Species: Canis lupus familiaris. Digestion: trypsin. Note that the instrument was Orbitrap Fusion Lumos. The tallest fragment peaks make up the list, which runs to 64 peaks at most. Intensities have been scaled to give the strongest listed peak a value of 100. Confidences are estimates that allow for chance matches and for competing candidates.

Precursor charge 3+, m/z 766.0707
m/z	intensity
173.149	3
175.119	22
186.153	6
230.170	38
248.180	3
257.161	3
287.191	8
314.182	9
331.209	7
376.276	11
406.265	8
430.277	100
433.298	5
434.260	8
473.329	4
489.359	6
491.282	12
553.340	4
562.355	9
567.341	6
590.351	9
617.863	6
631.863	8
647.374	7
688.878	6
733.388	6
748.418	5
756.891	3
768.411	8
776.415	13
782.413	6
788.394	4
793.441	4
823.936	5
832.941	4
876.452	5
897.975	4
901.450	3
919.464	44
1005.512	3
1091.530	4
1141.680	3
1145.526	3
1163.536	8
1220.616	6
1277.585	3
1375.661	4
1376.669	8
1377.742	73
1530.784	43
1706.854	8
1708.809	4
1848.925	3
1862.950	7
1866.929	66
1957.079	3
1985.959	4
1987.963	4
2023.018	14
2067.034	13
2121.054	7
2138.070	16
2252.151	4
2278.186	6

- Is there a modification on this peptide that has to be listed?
  Yes. What should be reported: a TMT 6/10/11-plex tag on the N-terminus and a TMT 6/10/11-plex tag on K7.

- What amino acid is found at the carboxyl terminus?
  Arginine, R.

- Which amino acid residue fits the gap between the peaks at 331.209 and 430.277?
  Observed difference: 99.068. Matching residue: valine (V). Residue mass: 99.068.

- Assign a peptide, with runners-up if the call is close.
  1. [TMT6plex]-GFGVGEK[TMT6plex]EDWTSDVGVR [0.99]

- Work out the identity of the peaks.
  - y1, 175.12
- intact tag, 230.17
- y2-NH3, 257.16
- b1, 287.19
- y3-NH3, 314.18
- y3, 331.21
- a2, 406.27
- y4, 430.28
- b2, 434.26
- b3, 491.28
- a4, 562.36
- b7++, 567.34
- b4, 590.35
- b8++, 631.86
- b5, 647.37
- y7, 733.39
- a6, 748.42
- b6, 776.42
- b10++, 782.41
- b11-H2O++, 823.94
- b11++, 832.94
- b12++, 876.45
- y8-H2O, 901.45
- y8, 919.46
- y16++, 1005.51
- y10-H2O, 1145.53
- y10, 1163.54
- b9, 1377.74
- y13, 1706.85
- b13-H2O, 1848.93
- y15, 1862.95
- b13, 1866.93
- b15, 2023.02